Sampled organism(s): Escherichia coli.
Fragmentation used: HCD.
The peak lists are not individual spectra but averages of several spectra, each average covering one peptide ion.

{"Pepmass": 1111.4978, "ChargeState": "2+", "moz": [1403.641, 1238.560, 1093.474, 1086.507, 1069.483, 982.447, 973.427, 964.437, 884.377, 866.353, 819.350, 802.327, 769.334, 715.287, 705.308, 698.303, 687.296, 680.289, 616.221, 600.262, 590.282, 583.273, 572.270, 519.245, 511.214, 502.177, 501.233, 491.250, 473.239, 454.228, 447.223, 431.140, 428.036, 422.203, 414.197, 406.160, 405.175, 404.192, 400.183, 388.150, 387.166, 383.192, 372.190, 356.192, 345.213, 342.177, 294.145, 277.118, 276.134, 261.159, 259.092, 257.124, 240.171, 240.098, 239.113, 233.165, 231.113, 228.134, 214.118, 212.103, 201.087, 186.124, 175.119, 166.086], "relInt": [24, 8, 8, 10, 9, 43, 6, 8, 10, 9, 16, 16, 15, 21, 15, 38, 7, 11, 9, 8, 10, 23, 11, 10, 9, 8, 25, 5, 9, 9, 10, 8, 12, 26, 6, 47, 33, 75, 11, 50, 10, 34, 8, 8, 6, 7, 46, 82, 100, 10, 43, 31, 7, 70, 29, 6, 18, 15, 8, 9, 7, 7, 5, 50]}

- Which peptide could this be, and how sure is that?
  EEFLADNPGIDAEDANVQQF
Posterior probability: 99%
Other candidates: n/a

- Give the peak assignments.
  {"166.086": "y1", "186.124": "NV-CO internal", "201.087": "AE internal", "212.103": "NP internal", "214.118": "NV internal", "228.134": "VQ internal", "233.165": "FL-CO internal", "257.124": "QQ internal", "259.092": "b2", "261.159": "FL internal", "276.134": "y2-H2O", "277.118": "y2-NH3", "294.145": "y2", "342.177": "NVQ internal", "356.192": "VQQ internal", "383.192": "PGID internal", "388.150": "b3-H2O", "400.183": "DANV internal", "404.192": "y3-H2O", "405.175": "y3-NH3", "406.160": "b3", "414.197": "LADN internal", "422.203": "y3", "431.140": "DAED internal", "447.223": "FLAD internal", "454.228": "PGIDA internal", "491.250": "a4", "501.233": "b4-H2O", "519.245": "b4", "572.270": "b5-H2O", "583.273": "PGIDAE internal", "590.282": "b5", "687.296": "b6-H2O", "705.308": "b6", "802.327": "b7-NH3", "819.350": "b7", "973.427": "b9", "1069.483": "b10-NH3", "1086.507": "b10", "1403.641": "y13"}

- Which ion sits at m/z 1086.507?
  At m/z 1086.507: b10, corresponding to the first 10 residues (EEFLADNPGI), charge 1+.

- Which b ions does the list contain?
  b2, b3, b4, b5, b6, b7, b9 and b10.

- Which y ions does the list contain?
  y1, y2, y3 and y13.

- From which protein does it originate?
  Acidic protein MsyB (msyB, P25738), residues 16 to 35.